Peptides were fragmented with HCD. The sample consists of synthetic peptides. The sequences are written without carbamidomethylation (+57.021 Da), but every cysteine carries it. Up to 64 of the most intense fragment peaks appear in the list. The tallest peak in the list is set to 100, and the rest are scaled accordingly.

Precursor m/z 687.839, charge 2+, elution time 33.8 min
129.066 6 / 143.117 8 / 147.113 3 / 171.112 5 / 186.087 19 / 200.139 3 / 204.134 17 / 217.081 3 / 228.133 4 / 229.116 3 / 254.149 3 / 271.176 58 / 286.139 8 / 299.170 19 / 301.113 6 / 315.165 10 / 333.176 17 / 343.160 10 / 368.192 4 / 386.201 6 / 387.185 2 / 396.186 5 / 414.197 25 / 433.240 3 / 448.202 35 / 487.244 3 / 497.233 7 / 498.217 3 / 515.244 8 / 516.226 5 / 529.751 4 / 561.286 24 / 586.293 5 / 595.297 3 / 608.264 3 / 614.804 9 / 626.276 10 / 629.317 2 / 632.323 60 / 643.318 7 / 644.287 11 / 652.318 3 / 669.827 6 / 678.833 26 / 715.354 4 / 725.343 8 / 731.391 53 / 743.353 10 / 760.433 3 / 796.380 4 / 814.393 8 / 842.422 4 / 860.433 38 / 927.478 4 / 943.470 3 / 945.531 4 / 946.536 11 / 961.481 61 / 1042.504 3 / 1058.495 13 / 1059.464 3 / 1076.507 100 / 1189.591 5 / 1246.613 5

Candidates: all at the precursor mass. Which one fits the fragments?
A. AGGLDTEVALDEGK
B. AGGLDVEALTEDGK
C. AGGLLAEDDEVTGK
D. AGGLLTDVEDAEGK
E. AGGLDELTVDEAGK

Choose A, AGGLDTEVALDEGK. Tally of matched b and y ions: 24 for A, 14 for B, 10 for C, 12 for D and 12 for E.

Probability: 0.99
Labelled peaks: 147.113: y_1 +K | 204.134: y_2 +G | 333.176: y_3 +E | 448.202: y_4 +D | 561.286: y_5 +L | 632.323: y_6 +A | 731.391: y_7 +V | 860.433: y_8 +E | 961.481: y_9 +T | 1076.507: y_10 +D | 1189.591: y_11 +L | 595.297: y_11++ | 1246.613: y_12 +G | 652.318: y_13++ +G | 129.066: b_2 +AG | 186.087: b_3 +G | 299.170: b_4 +L | 414.197: b_5 +D | 515.244: b_6 +T | 644.287: b_7 +E | 743.353: b_8 +V | 814.393: b_9 +A | 927.478: b_10 +L | 1042.504: b_11 +D | 315.165: y_3-H2O | 842.422: y_8-H2O | 943.470: y_9-H2O | 1058.495: y_10-H2O | 529.751: y_10-H2O++ | 586.293: y_11-H2O++ | 614.804: y_12-H2O++ | 643.318: y_13-H2O++ | 396.186: b_5-H2O | 497.233: b_6-H2O | 626.276: b_7-H2O | 725.343: b_8-H2O | 796.380: b_9-H2O | 271.176: a_4 | 386.201: a_5 | 678.833: precursor-H2O++ | 143.117: GL-CO internal | 171.112: GL internal | 217.081: DT internal | 228.133: GGL internal | 229.116: LD internal | 286.139: GLD internal | 343.160: GGLD internal | 387.185: GLDT internal